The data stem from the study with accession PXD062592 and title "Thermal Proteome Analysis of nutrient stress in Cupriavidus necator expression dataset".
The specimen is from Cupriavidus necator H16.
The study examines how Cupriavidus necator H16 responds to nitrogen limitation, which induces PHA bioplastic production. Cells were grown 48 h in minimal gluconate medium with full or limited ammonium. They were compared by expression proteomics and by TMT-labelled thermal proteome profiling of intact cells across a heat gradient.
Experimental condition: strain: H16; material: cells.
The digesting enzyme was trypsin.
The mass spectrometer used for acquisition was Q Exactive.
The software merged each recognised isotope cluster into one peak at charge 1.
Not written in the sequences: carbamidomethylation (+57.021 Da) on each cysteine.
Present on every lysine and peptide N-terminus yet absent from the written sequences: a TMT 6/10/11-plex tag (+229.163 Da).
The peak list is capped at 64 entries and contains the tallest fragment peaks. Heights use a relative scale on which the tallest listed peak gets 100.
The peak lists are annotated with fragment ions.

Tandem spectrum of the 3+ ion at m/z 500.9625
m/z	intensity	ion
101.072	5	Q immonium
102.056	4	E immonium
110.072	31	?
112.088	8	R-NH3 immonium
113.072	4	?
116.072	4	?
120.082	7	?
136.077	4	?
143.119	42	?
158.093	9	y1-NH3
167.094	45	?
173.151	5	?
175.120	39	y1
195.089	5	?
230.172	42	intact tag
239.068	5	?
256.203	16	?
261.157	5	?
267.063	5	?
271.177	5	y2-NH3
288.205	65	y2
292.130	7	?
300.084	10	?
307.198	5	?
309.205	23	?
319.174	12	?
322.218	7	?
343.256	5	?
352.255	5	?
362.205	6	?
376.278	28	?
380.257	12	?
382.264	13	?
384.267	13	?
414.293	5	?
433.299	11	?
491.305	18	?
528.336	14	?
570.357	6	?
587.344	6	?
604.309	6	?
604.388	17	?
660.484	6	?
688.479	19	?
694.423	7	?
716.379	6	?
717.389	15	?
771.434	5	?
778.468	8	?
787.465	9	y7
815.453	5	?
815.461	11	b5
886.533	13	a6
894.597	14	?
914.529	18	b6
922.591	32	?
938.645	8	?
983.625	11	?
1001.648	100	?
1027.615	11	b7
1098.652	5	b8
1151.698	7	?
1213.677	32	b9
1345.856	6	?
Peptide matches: {"REQATVIADIR": "confident"}
Mods: only the fixed ones
Elemental formula: C61[13C]4H114N19[15N]O20
Theoretical neutral mass: 1499.8623 Da
Error: +2.3 ppm
Matched intensity: 30%
Backbone bonds with an ion: 7 of 10
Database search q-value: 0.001
From protein: H-NS histone family protein (H16_B0227, Q0K4P6)
Taxon: Cupriavidus necator
Measured neutral mass: 1499.866 Da
Termini: one end was not made by the enzyme
Residues whose order the peaks leave open: R1-A4